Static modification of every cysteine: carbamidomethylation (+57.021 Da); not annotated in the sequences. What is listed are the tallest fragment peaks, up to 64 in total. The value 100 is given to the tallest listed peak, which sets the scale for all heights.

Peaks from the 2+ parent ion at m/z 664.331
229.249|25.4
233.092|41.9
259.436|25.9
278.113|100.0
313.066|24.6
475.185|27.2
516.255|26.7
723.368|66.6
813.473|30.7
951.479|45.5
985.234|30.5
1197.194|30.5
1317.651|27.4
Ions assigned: 278.113 = b2; 475.185 = b4-NH3; 723.368 = y6; 951.479 = y8
Putative peptide: YNVDISNDLFK
ID confidence: 90%
Matched intensity: 48%
Bond coverage: 3 of 10
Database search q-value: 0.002
Observed mass: 1326.647 Da
Residues whose order the peaks leave open: Y1-N2, D4-I5, S6-K11

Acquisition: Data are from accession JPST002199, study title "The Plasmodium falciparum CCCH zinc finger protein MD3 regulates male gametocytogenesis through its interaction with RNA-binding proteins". Recorded for this sample: organism: Plasmodium falciparum. Peptides were generated by digestion with trypsin. Fragmentation | HCD.